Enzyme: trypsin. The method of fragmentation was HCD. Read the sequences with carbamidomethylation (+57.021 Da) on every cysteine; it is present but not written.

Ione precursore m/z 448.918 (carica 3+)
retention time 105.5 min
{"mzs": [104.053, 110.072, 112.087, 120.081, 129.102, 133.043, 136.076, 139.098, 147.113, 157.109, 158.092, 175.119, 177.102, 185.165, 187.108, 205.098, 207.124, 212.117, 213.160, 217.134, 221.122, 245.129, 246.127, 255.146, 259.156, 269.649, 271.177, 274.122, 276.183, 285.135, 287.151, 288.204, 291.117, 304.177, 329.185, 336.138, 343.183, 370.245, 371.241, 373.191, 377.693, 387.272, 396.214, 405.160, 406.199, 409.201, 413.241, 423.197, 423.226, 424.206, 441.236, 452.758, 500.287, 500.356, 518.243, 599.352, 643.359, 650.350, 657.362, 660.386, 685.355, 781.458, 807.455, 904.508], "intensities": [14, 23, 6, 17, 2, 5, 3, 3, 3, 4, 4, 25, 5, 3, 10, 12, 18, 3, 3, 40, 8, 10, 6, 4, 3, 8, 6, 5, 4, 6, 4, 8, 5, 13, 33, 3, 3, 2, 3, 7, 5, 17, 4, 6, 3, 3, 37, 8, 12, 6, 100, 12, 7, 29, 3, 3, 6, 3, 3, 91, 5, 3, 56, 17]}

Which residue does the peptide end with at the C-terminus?
Arginine (R)

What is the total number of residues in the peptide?
10 amino acid residues.

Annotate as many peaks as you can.
y1 +R = 175.119 | y2 +L = 288.204 | y3 +V = 387.272 | y4 +L = 500.356 | y5 +C = 660.386 | y6 +F = 807.455 | y7 +P = 904.508 | y7²⁺ = 452.758 | b2 +RF = 304.177 | b3 +H = 441.236 | b3²⁺ = 221.122 | b4²⁺ +P = 269.649 | b5 +F = 685.355 | b5²⁺ = 343.183 | b6²⁺ +C = 423.197 | y1-H2O = 157.109 | y1-NH3 = 158.092 | y2-NH3 = 271.177 | y3-NH3 = 370.245 | y5-NH3 = 643.359 | b2-NH3 = 287.151 | b3-H2O = 423.226 | b3-NH3 = 424.206 | b3-H2O²⁺ = 212.117 | a2 = 276.183 | a3 = 413.241 | a5 = 657.362 | LV-CO internal = 185.165 | LV internal = 213.160 | PF-CO internal = 217.134 | PF internal = 245.129 | CL-CO internal = 246.127 | CL internal = 274.122 | FH internal = 285.135 | CLV internal = 373.191 | PFC internal = 405.160 | PFCL internal = 518.243 | Imm-H = 110.072 | Imm-R-NH3 = 112.087 | Imm-F = 120.081 | Imm-C(cam) = 133.043

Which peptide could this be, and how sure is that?
RFHPFCLVLR 99%

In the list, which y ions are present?
y1, y2, y3, y4, y5, y6 and y7.

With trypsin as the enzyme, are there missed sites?
1, on the C-terminal side of R1.